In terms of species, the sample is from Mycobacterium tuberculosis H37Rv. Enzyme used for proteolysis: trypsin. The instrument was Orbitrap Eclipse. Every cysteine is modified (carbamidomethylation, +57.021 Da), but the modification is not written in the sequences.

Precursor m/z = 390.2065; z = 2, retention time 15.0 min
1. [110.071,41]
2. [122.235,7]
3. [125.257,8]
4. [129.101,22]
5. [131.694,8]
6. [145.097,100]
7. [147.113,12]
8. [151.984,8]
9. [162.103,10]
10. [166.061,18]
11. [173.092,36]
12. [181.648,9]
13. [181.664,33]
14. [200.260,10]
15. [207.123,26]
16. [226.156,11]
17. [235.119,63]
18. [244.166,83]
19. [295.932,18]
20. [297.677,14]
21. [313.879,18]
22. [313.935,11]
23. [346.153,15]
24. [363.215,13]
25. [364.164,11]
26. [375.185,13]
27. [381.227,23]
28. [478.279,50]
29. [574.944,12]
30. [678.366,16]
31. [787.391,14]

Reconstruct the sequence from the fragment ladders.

The precursor is at m/z 390.2065, its charge is 2+, and its neutral mass is 778.398 Da.

y ladder from the C-terminus, baseline water + proton = 19.018:
y1 147.113: +128.095 = K
y2 244.166: +97.053 = P
y3 381.227: +137.061 = H
y4 478.279: +97.052 = P
y6 678.366: +200.087 = a gap consistent with A + E
From the last y ion to the whole peptide (MH+): 101.04 = T

These singly charged ions give only part of the sequence: T[gap 200.087]PHPK.

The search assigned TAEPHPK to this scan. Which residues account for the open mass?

AE weighs 200.080, for the gap of 200.087.
Its calculated mass is 778.397 Da, and the precursor gives 778.398.

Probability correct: 99%
Labelled peaks: imm(H) at 110.07, y1-H2O at 129.10, a2 at 145.10, y1 at 147.11, b2 at 173.09, internal PH-CO at 207.12, y2-H2O at 226.16, internal PH at 235.12, y2 at 244.17, internal EPH-H2O at 346.15, y3-H2O at 363.22, internal EPH at 364.16, y3 at 381.23, y4 at 478.28, y6 at 678.37